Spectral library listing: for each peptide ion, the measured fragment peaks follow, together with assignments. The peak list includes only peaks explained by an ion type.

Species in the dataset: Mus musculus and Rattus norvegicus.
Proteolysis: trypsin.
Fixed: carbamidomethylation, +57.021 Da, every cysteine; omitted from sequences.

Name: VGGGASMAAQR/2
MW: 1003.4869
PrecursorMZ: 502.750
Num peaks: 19
129.102 11 a2
143.081 4 internal-AA
157.097 23 b2
172.072 10 internal-GGG
175.119 21 y1
214.120 8 b3
243.109 18 internal-GGGA
271.141 6 b4
286.153 8 y2-NH3
303.176 5 y2
357.189 5 y3-NH3
374.215 18 y3
445.253 36 y4
576.292 28 y5
663.324 74 y6
734.357 19 y7
791.381 15 y8
848.402 40 y9
905.424 100 y10
Match confidence: very strong

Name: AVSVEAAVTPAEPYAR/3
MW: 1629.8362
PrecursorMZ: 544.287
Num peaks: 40
102.056 8 Imm-E
136.076 19 Imm-Y
141.102 20 internal-PA-CO
143.118 81 a2
159.112 23 internal-VS-CO
169.097 27 internal-PA
171.113 35 b2
173.129 5 internal-VT-CO
175.120 32 y1
187.108 15 internal-VS
199.108 7 internal-TP
201.087 9 internal-EA
201.123 10 internal-VT
240.135 10 b3-H2O
242.151 6 internal-AAV
258.145 6 b3
270.145 5 internal-TPA
272.124 7 internal-EAA
298.139 19 internal-PAE
300.156 8 internal-VEA
316.150 12 internal-SVE
339.203 5 b4-H2O
371.191 5 internal-VEAA
387.188 8 internal-SVEA
399.186 6 internal-TPAE
402.206 24 y7++
409.220 6 y3
489.244 11 y4-NH3
506.273 81 y4
557.296 8 b6
610.316 8 b7-H2O
617.306 4 y5-H2O
628.328 8 b7
628.818 5 y12-H2O++
629.307 4 y12-NH3++
635.315 28 y5
706.354 31 y6
803.403 100 y7
904.453 21 y8
1003.521 11 y9
Match confidence: very strong

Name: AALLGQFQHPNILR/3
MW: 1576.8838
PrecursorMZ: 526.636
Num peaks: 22
101.071 18 Imm-Q
110.071 24 Imm-H
115.086 22 a2
120.081 59 Imm-F
143.081 29 b2
175.118 30 y1
186.087 23 internal-GQ
256.165 34 b3
276.134 14 internal-QF
288.203 10 y2
299.172 11 internal-LGQ
333.154 7 internal-GQF
375.223 11 y6++
446.236 17 internal-LGQF
498.309 8 y4-NH3
512.781 10 y8++
605.323 37 y10++
612.382 100 y5
661.870 26 y11++
749.438 44 y6
877.494 19 y7
1024.557 23 y8
Match confidence: very strong

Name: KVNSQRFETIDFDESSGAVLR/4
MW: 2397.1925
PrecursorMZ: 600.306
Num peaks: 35
102.055 40 Imm-E
120.081 63 Imm-F
145.060 6 internal-SG
175.119 31 y1
201.123 6 internal-ID-CO
228.134 6 internal-GAV
229.118 5 internal-ID
235.107 11 internal-DF-CO
245.076 14 internal-DE
263.104 18 internal-DF
271.176 9 y2-NH3
288.204 19 y2
301.684 6 y6++
378.129 7 internal-DFD
387.271 36 y3
458.307 27 y4
495.262 7 b8++
515.330 100 y5
545.785 19 b9++
593.324 6 b10-H2O++
602.361 67 y6
650.833 5 b11-H2O++
651.328 9 b11-NH3++
659.840 88 b11++
671.385 7 y7-H2O
689.393 57 y7
724.374 5 b12-H2O++
733.373 21 b12++
790.889 58 b13++
800.426 6 y8-H2O
818.431 13 y8
855.406 7 b14++
855.910 8 b14++ isotope
989.508 8 b8
1318.678 7 b11
Match confidence: very strong